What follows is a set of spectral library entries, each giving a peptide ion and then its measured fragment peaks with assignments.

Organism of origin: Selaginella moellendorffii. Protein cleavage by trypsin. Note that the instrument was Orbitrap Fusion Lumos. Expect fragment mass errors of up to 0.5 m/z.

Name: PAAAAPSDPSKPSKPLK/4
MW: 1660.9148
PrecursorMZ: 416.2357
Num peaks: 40
240.37 6
282.21 6
283.46 4
300.20 5
311.23 3 b4
322.16 4
328.06 25 y9^3+
332.34 9 b8-H2O^2+
366.33 3
382.31 31 b5
383.33 8 b5 M+1
398.07 7
399.22 10 y7^2+
403.32 5
404.60 6
405.65 5
406.61 6
407.59 100
409.75 17
427.83 13 y12^3+
474.35 4
482.26 5
483.29 5
491.66 84 y9^2+
492.88 5
493.50 3
506.35 3
522.58 3
549.10 24 y10^2+
550.10 3
583.61 5
588.57 6
589.46 4
592.68 17 y11^2+
593.49 4
597.66 10
598.61 4
616.48 3
632.29 11
641.26 11 y12^2+
Match probability: 99%

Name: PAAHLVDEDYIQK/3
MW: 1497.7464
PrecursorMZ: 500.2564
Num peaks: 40
281.28 18
282.30 13
295.51 23 b6^2+
353.00 41 b7^2+
377.32 25 b4
406.79 28
428.35 23
429.45 18
461.90 41
462.82 23
464.44 14
465.23 13
468.52 19
474.74 22 b9^2+
475.38 22
482.19 41
484.33 15
485.41 16
488.05 24
488.81 20
490.47 100 b5
491.54 82
492.34 18
494.36 23 p-H2O^3+
542.61 27
551.17 36 y4
552.35 20
556.59 19 b10^2+
571.41 73
572.38 42
607.67 16
643.77 16
666.29 49 y5 or y11^2+
699.57 39
700.62 12
701.60 48 y12^2+
795.53 17 y6
910.71 82 y7
911.74 50 y7 M+1
1009.75 13 y8
Match probability: 99%